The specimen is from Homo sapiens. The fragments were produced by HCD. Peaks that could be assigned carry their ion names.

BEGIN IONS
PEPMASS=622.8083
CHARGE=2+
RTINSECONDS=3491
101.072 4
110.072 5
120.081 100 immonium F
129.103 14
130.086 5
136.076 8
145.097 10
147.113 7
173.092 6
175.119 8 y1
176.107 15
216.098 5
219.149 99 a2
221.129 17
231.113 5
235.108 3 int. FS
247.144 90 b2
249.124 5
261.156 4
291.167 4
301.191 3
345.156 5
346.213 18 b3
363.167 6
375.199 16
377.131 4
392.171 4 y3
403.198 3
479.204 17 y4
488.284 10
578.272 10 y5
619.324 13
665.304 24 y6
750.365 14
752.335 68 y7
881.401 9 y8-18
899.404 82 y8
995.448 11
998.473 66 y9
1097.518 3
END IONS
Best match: FVVFSSVSC(cam)GR - 0.99
Modified residues: carbamidomethylation on C9; Elemental formula: C55H85N15O16S; Calculated monoisotopic mass: 1243.6019 Da; Precursor error: +0.1 ppm; Source protein: Fatty acid synthase (FASN, P49327); Position in protein: 2016-2026; Order taken from the database: F1-V2, C9-G10
Probably mixed in: FTNMMMIGGNK, 2+, precursor 622.29. Ions: y1 147.113, b2 249.124, y2 261.156, b3 363.167, y4 375.199, y5 488.284, y6 619.324, y7 750.365, y9 995.448